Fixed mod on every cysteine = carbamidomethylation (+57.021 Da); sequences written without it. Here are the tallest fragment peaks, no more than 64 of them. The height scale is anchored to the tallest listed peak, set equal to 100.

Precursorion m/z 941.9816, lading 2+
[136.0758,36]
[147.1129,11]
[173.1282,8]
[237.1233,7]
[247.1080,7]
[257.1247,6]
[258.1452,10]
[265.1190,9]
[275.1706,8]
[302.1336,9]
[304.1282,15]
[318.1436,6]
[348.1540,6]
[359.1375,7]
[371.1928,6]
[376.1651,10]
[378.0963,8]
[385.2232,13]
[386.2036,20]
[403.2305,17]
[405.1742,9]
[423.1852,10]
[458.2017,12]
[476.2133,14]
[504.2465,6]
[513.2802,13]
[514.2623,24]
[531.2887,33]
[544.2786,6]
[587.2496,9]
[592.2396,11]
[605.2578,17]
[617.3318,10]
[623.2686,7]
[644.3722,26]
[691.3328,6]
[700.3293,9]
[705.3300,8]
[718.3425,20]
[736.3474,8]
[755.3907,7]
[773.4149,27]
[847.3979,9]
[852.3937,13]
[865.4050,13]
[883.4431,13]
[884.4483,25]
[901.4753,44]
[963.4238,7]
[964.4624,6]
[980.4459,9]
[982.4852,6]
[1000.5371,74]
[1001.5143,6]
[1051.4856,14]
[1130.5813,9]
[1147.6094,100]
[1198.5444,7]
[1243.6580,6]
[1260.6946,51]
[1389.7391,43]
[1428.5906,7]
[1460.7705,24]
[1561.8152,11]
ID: GTYTAELFVQEIQQQK (confidence 99%)
Modifications: none; Chemical formula: C84H131N21O28; Calculated monoisotopic mass: 1881.9472 Da; Error: +0.7 ppm; Bonds covered: 13 of 15; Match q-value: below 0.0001; Organism: Sordaria macrospora; Observed mass: 1881.949 Da; Stretches of unproven order: G1-Y3
Peaks accounted for: [(1147.6094, "y(9)"), (1000.5371, "y(8)"), (1260.6946, "y(10)"), (901.4753, "y(7)"), (1389.7391, "y(11)"), (136.0758, "imm Y"), (531.2887, "y(4)"), (773.4149, "y(6)"), (644.3722, "y(5)"), (884.4483, "y(7)-NH3"), (1460.7705, "y(12)"), (514.2623, "y(4)-NH3"), (386.2036, "y(3)-NH3"), (718.3425, "b(7)-H2O"), (403.2305, "y(3)"), (605.2578, "b(6)-H2O"), (304.1282, "b(3)-H2O"), (476.2133, "b(5)-H2O"), (513.2802, "y(4)-H2O"), (865.4050, "b(8)-H2O"), (1561.8152, "y(13)"), (147.1129, "y(1)"), (423.1852, "b(4)"), (258.1452, "y(2)-NH3"), (265.1190, "int. TY"), (405.1742, "b(4)-H2O"), (302.1336, "int. TAE"), (1130.5813, "y(9)-NH3"), (736.3474, "b(7)"), (275.1706, "y(2)"), (247.1080, "int. TY-H2O"), (623.2686, "b(6)"), (237.1233, "int. TY-CO"), (504.2465, "int. FVQE"), (1243.6580, "y(10)-NH3"), (371.1928, "int. QEI"), (257.1247, "int. QQ"), (982.4852, "b(9)")]

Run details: This one is from Sordaria macrospora. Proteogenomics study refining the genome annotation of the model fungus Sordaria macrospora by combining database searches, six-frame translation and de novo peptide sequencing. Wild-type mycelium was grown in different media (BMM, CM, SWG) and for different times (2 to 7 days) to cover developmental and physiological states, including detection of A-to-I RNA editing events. Experimental condition: strain: R19027 (wild type); genotype: wild type; genome: PRJNA391581; material: mycelium; time: 7 days; medium: BMM liquid medium; method: trypsin digestion, pH 8. Peptides were produced with trypsin as the protease.